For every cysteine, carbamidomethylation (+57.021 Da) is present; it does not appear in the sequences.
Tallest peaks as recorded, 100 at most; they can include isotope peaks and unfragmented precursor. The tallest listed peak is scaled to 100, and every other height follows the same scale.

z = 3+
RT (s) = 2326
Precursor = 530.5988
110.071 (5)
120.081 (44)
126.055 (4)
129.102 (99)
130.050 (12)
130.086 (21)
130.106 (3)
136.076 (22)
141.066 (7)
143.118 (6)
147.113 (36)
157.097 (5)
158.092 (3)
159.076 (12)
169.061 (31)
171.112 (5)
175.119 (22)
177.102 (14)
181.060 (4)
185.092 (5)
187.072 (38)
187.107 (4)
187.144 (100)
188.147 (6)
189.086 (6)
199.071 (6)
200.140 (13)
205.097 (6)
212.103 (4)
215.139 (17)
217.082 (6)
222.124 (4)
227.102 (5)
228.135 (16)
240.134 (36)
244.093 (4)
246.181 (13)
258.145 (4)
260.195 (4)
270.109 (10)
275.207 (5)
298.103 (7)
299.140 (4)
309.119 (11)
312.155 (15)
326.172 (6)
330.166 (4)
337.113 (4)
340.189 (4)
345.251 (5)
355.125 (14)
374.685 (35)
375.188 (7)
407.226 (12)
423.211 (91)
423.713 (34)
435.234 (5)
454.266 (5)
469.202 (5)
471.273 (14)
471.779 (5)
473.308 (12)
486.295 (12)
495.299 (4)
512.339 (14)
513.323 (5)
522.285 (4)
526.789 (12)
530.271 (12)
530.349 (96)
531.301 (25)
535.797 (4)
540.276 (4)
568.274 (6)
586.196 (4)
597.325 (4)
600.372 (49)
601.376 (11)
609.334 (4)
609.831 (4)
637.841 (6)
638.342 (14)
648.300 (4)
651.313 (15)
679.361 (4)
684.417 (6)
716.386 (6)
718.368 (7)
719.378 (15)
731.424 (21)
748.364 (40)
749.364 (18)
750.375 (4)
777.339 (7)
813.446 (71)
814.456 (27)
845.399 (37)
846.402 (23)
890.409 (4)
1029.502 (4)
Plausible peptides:
* EGEGFEKPNEGAVVK | high
Elemental formula: C69H108N18O25; Precursor error: +0.8 ppm; Share of listed intensity explained: 34%; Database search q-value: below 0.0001; Protein: peptidylprolyl isomerase (FKBP62b, A0A3Q7I412); Residues: 279-293
Ion assignments:
  129.102 y1-H2O
  813.446 y8
  120.081 F immonium
  187.072 b2
  147.113 y1
  169.061 b2-H2O
  814.456 y8 iso1
  130.086 y1-NH3
  228.135 GAV internal
  355.125 b4-H2O
  471.273 y9 2+
  246.181 y2
  526.789 y10-H2O 2+
  473.308 y5
  407.226 y8 2+
  159.076 a2
  777.339 b7
  298.103 b3-H2O
  637.841 y12 2+
  716.386 y7
  568.274 PNEGAV internal
  469.202 PNEGA internal
  471.779 y9 2+ iso1
  345.251 y3
  535.797 y10 2+
  609.334 y11 2+
  609.831 y11 2+ iso1
  244.093 GEG internal
  130.106 y1-H2O iso1

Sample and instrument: The sample is from Solanum lycopersicum. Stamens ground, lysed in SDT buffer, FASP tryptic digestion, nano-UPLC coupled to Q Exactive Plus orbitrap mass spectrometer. The sample: strain: Micro-Tom; material: stamens from 10 mm floral buds. The proteins underwent trypsin digestion.